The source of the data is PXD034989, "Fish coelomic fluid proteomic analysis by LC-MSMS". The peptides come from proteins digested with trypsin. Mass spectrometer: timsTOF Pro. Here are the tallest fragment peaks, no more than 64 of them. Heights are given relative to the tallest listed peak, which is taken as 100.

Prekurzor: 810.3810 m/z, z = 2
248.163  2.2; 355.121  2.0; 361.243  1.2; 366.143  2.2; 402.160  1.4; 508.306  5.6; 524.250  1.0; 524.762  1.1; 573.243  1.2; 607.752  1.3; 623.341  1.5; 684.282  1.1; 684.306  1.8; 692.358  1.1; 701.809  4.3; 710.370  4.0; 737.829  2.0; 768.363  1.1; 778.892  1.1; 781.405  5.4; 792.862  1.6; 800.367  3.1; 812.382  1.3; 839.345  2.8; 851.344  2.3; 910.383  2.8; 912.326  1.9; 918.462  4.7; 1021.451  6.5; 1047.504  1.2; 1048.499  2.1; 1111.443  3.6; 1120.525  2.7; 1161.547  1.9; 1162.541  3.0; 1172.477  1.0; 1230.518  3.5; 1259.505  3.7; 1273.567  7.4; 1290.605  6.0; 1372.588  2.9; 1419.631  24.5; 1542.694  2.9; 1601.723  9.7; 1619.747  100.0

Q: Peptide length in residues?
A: The peptide is 14 residues long.

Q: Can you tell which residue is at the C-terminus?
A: K, lysine.

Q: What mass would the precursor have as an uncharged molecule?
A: By the relation M = (m/z − 1.00728) × 2, M is 1618.747 Da.

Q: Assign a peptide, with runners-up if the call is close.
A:
* SIEQDEHASDFLTK [almost certain, 99%]

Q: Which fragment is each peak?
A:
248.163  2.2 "y_2"; 355.121  2.0 "unassigned"; 361.243  1.2 "y_3"; 366.143  2.2 "unassigned"; 402.160  1.4 "unassigned"; 508.306  5.6 "y_4"; 524.250  1.0 "y_9(2+)"; 524.762  1.1 "unassigned"; 573.243  1.2 "b_5"; 607.752  1.3 "unassigned"; 623.341  1.5 "y_5"; 684.282  1.1 "b_6-H2O"; 684.306  1.8 "unassigned"; 692.358  1.1 "y_6-H2O"; 701.809  4.3 "y_12-NH3(2+)"; 710.370  4.0 "y_6"; 737.829  2.0 "unassigned"; 768.363  1.1 "unassigned"; 778.892  1.1 "unassigned"; 781.405  5.4 "y_7"; 792.862  1.6 "unassigned"; 800.367  3.1 "unassigned"; 812.382  1.3 "unassigned"; 839.345  2.8 "b_7"; 851.344  2.3 "unassigned"; 910.383  2.8 "b_8"; 912.326  1.9 "unassigned"; 918.462  4.7 "y_8"; 1021.451  6.5 "unassigned"; 1047.504  1.2 "y_9"; 1048.499  2.1 "unassigned"; 1111.443  3.6 "unassigned"; 1120.525  2.7 "unassigned"; 1161.547  1.9 "unassigned"; 1162.541  3.0 "y_10"; 1172.477  1.0 "unassigned"; 1230.518  3.5 "unassigned"; 1259.505  3.7 "b_11"; 1273.567  7.4 "y_11-NH3"; 1290.605  6.0 "y_11"; 1372.588  2.9 "b_12"; 1419.631  24.5 "y_12"; 1542.694  2.9 "unassigned"; 1601.723  9.7 "unassigned"; 1619.747  100.0 "prec"

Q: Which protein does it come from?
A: ferroxidase (A0A8C2JBR7, Cyprinus carpio), residues 57 to 70 (not unique: other genes encoding it, 8).

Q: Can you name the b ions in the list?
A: b5, b7, b8, b11 and b12.

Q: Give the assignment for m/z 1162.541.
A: That's y_10 at m/z 1162.541, in other words the last 10 residues (DEHASDFLTK), charge 1+.

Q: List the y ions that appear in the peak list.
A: y2, y3, y4, y5, y6, y7, y8, y9, y10, y11 and y12.